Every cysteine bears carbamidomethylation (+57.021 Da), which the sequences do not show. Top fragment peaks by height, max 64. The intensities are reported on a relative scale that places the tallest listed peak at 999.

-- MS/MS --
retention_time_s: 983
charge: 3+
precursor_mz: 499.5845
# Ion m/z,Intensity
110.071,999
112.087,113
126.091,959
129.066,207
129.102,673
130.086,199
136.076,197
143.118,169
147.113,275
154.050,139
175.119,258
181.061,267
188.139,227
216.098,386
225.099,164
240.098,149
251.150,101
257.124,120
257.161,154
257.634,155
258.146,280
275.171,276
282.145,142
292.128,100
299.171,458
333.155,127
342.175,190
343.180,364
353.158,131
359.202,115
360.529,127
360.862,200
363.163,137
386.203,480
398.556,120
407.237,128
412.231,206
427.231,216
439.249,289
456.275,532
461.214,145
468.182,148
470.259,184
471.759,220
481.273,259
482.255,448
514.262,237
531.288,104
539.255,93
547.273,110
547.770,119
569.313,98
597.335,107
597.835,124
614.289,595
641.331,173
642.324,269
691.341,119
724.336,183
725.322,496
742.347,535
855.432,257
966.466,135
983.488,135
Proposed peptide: SQK(ac)QQLQDSHQK 0.90
Mods: acetylation on K3
Chemical formula: C61H101N21O23
Mass error: -4.2 ppm
Cleavages seen: 9 of 11
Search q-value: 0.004
From protein: Glycinin G4 (GY4, P02858)
Residues: 126-137
Measured neutral mass: 1495.732 Da
Residues the ladder does not order: S1-Q2, D8-S9
Peak labels: {"147.113": "y1", "275.171": "y2", "412.231": "y3", "614.289": "y5", "742.347": "y6", "855.432": "y7", "983.488": "y8", "641.331": "y10++", "216.098": "b2", "386.203": "b3", "514.262": "b4", "257.634": "b4++", "642.324": "b5", "129.102": "y1-H2O", "130.086": "y1-NH3", "257.161": "y2-H2O", "258.146": "y2-NH3", "724.336": "y6-H2O", "725.322": "y6-NH3", "363.163": "y6-NH3++", "966.466": "y8-NH3", "547.273": "y9-H2O++", "547.770": "y9-NH3++", "225.099": "internal SH", "257.124": "internal QQ", "299.171": "internal QK(ac)", "353.158": "internal SHQ", "427.231": "internal QK(ac)Q", "468.182": "internal QDSH", "110.071": "imm H", "126.091": "imm K(ac)-NH3", "143.118": "imm K(ac)"}

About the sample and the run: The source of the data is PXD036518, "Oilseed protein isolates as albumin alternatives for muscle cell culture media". Recorded for this sample: organism: Glycine max; material: soybean protein isolate; extract: alkaline extraction, acid precipitation, soluble at pH 7.2, ultrafiltration 3 kDa. Digested with trypsin. Fragment spectra were generated by HCD and measured on Orbitrap Exploris 480.